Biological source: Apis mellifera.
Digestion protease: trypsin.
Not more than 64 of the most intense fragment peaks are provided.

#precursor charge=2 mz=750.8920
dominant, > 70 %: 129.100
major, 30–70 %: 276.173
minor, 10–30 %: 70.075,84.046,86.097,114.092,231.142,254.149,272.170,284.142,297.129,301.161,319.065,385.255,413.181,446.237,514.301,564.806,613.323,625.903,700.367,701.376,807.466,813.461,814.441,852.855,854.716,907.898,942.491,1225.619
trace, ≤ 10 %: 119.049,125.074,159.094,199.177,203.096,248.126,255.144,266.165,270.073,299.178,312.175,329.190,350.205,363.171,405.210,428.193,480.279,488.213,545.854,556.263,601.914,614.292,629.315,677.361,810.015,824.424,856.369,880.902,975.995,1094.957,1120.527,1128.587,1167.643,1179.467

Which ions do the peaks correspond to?
272.170 y2 +PR | 385.255 y3 +L | 514.301 y4 +E | 629.315 y5 +D | 700.367 y6 +A | 813.461 y7 +I | 942.491 y8 +E | 1128.587 y9 +W | 564.806 y9^2 | 1225.619 y10 +P | 613.323 y10^2 | 677.361 y11^2 +K | 276.173 b2 +FK | 255.144 y2-17 | 556.263 y9-17^2 | 413.181 PWE internal | 84.046 immonium E-18 | 86.097 immonium L/I | 159.094 immonium W

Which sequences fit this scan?
FKPWEIADELPR
Match probability: 99%

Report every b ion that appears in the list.
b2.